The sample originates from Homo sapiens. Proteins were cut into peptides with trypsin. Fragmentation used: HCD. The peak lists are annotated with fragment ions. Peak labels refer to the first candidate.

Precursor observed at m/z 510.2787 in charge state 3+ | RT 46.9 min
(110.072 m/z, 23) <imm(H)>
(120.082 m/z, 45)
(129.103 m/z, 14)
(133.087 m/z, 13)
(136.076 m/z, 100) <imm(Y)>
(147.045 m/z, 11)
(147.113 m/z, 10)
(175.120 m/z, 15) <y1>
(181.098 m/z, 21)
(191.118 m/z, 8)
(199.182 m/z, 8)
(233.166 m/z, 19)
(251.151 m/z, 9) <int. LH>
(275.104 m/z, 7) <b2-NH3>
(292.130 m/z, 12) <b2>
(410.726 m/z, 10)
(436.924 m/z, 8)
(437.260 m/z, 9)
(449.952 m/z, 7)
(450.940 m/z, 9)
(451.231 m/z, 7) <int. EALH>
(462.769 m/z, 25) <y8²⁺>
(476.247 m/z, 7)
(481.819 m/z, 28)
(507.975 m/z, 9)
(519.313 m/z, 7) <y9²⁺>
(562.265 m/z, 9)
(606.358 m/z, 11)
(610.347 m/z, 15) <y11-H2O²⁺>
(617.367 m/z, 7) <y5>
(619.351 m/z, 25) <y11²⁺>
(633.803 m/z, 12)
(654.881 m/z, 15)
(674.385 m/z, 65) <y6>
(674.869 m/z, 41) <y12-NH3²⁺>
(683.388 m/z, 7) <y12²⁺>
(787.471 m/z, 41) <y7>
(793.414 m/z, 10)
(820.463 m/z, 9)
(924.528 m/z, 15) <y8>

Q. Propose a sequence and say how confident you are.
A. YQEALHLGSQ[Deamidated]LLR
Confidence in the match: 0.99
Close rivals: -

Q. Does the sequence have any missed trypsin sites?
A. The peptide contains none.

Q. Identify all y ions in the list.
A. y1, y5, y6, y7, y8, y9, y11 and y12.

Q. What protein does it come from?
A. 26S proteasome non-ATPase regulatory subunit 11 (PSMD11, O00231), residues 143 to 155.